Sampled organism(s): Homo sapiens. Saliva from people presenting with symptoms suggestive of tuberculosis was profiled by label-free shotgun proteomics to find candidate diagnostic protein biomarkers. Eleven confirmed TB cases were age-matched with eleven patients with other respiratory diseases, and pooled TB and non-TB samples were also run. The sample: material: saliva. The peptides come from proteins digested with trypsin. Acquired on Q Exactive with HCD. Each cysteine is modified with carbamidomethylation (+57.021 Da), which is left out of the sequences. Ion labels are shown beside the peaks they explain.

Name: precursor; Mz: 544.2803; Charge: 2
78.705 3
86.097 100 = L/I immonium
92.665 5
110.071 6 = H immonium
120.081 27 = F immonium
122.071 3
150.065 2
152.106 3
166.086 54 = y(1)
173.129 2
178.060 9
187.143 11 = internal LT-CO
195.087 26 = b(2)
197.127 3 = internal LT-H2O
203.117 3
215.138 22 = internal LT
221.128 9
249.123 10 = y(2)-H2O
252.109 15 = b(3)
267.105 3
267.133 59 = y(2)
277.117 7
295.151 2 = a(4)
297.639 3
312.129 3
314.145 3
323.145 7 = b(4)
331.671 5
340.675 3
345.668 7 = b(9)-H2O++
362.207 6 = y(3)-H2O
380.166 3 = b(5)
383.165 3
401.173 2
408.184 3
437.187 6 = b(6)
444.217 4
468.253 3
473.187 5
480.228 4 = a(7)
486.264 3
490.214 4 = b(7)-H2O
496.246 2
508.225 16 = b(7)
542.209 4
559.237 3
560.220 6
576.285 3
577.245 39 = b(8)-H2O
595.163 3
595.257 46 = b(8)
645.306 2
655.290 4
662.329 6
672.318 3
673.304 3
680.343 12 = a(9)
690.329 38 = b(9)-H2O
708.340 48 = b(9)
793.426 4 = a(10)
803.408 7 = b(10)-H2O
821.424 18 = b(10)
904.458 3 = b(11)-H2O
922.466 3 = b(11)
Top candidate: GHGAGGASILTF - 0.99
Modifications: none
Error: +0.2 ppm
Share of listed intensity explained: 82%
Cleavages seen: 10 of 11
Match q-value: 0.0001
Termini: one end was not made by the enzyme
Residues whose order the peaks leave open: G1-H2